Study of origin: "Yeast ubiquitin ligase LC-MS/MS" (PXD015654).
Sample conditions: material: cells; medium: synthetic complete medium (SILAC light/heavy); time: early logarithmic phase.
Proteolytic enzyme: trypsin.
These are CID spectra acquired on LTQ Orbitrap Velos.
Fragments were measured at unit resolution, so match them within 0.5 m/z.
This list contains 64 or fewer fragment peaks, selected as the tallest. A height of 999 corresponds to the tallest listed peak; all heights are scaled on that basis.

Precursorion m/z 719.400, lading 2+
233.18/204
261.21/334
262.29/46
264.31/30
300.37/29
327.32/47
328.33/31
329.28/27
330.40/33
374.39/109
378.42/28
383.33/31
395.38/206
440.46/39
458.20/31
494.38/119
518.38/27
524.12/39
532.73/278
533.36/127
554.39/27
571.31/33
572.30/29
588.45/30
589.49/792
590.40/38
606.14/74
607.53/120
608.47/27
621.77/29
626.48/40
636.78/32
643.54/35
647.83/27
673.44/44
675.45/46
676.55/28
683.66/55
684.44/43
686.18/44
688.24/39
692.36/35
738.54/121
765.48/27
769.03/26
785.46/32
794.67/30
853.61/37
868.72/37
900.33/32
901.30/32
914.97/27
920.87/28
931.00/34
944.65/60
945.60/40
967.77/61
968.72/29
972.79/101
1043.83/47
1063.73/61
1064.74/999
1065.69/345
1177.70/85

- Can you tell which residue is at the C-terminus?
  Lysine, K.

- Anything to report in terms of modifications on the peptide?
  Yes, it bears a heavy SILAC label on K12.

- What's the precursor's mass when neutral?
  That works out to 1436.785 Da: (m/z − 1.00728) × 2.

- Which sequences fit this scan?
  LFLPNDMLVNQK[Label:13C(6)]
ID confidence: 99%
Other candidates: n/a

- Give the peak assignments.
  - 233.18: a2
- 261.21: b2
- 264.31: y2-NH3
- 374.39: b3
- 378.42: y3-NH3
- 395.38: y3
- 494.38: y4
- 532.73: y9^2
- 589.49: y10^2 or y5-H2O
- 607.53: y5
- 608.47: y5+i
- 738.54: y6
- 853.61: y7
- 944.65: b8
- 945.60: b8+i
- 967.77: y8
- 968.72: y8+i
- 1043.83: b9
- 1064.74: y9
- 1065.69: y9+i
- 1177.70: y10

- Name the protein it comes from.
  Histidinol-phosphatase (HIS2, P38635), residues 186 to 197.